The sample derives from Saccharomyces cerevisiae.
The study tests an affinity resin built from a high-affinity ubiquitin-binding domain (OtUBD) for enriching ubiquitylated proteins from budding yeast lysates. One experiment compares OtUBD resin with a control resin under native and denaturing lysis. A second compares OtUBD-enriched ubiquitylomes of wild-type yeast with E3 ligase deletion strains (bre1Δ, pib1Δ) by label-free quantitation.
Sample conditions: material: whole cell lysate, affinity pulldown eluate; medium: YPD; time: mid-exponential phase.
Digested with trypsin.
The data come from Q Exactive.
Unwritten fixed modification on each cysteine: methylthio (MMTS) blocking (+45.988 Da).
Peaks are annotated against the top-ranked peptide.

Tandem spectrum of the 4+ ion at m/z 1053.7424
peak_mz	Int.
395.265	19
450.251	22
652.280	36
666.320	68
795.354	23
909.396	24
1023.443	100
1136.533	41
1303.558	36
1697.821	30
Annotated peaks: y3+ +FQR at 450.251 | y5+ +SE at 666.320 | y6+ +E at 795.354 | y7+ +N at 909.396 | y8+ +N at 1023.443 | y9+ +L at 1136.533 | b11+ at 1303.558 | b11++ at 652.280 | b15+ at 1697.821 | int. PAII at 395.265
Potential peptides:
* LHQESEHANEQPAIIPQKDSSEETFTELNNESEFQR - 60%
Measured neutral mass: 4210.940 Da